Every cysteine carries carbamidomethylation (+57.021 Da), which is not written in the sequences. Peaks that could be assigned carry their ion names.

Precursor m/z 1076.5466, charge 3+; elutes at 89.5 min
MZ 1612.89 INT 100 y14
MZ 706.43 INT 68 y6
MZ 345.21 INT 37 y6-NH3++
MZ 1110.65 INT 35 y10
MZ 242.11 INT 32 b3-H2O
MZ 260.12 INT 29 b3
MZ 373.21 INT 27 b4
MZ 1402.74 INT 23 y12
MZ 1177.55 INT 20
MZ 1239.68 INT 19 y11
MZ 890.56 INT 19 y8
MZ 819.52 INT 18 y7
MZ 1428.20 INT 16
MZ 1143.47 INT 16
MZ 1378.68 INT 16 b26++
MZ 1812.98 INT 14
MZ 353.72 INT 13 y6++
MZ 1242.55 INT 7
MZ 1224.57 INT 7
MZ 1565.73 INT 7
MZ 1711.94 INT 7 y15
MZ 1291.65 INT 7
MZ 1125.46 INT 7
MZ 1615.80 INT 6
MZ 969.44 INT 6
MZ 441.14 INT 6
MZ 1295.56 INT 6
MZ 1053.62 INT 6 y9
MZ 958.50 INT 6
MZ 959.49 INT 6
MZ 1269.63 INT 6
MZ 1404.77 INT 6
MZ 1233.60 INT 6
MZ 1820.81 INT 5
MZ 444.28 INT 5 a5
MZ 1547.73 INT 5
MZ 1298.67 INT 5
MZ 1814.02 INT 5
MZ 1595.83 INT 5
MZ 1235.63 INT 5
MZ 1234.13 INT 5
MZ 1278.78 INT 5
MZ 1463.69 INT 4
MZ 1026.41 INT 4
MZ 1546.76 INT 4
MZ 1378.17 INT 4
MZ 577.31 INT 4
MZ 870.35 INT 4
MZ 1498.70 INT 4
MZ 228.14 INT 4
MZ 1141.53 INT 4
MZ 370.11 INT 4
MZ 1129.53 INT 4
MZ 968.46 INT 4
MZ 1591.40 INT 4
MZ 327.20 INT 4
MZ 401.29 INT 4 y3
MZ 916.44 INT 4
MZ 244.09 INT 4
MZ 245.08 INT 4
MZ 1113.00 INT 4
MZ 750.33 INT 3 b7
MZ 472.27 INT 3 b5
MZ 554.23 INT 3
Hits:
  TTGIVM[Dioxidation]DSGDGVTHIVPIYEGYALPHAILR	85%
Formula: C144H227N37O45S
Error: -4.7 ppm
Bond coverage: 15 of 29
Source protein: Beta-actin-like protein 2 (ACTBL2, Q562R1)
Taxon: Homo sapiens
Neutral mass: 3226.618 Da
Residues whose order the peaks leave open: T1-G3, M6-D7, S8-I15, P17-I18, P25-H26, I28-R30

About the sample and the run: Organism: Homo sapiens. Sample conditions: strain: UM-UC-3; material: cultured cells; genotype: empty vector control; health: urothelial carcinoma; medium: DMEM GlutaMAX with 10% fetal calf serum. The peptides come from proteins digested with trypsin. Fragment spectra were generated by HCD and measured on Q Exactive.